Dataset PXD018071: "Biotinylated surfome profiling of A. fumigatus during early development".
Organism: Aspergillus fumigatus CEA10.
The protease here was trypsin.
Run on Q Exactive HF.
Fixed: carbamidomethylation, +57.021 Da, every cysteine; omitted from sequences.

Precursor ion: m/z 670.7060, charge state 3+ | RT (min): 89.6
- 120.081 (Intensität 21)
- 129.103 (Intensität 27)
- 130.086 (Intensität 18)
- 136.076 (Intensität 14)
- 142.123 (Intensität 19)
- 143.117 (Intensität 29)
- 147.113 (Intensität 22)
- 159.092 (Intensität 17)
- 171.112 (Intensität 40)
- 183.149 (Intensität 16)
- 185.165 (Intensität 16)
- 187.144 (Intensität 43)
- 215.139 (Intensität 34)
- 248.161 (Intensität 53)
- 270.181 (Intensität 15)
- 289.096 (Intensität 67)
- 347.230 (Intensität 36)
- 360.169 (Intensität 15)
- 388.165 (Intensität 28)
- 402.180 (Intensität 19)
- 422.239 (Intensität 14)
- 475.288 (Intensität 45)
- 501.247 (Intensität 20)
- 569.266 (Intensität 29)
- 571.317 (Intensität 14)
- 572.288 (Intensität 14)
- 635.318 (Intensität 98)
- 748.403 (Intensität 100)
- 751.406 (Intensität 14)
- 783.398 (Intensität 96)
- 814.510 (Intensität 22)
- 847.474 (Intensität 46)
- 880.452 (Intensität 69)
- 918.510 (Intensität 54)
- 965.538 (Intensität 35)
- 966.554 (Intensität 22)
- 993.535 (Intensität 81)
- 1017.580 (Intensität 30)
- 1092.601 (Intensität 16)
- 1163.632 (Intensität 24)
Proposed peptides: {"LTAERPDPIVAVLCGAVTK": "secure"}
Calculated monoisotopic mass: 2009.0979 Da
Cleavages seen: 13 of 18
Protein match: Acetyl-CoA carboxylase (CUT6, A0A9P8NP38)
Organism: Aspergillus fumigatus
Stretches of unproven order: L1-T2, A3-R5, P6-D7, G15-A16
Assignments: {"129.103": "y(1)-H2O", "130.086": "y(1)-NH3", "143.117": "VA-CO internal", "147.113": "y(1)", "171.112": "VA internal", "187.144": "a(2)", "215.139": "b(2)", "248.161": "y(2)", "270.181": "VAV internal", "289.096": "CGA internal", "347.230": "y(3)", "388.165": "CGAV internal", "402.180": "LCGA internal", "475.288": "y(5)", "571.317": "b(5)", "635.318": "y(6)", "748.403": "y(7)", "783.398": "b(7)", "847.474": "y(8)", "880.452": "b(8)", "918.510": "y(9)", "965.538": "a(9)", "993.535": "b(9)", "1017.580": "y(10)", "1092.601": "b(10)", "1163.632": "b(11)"}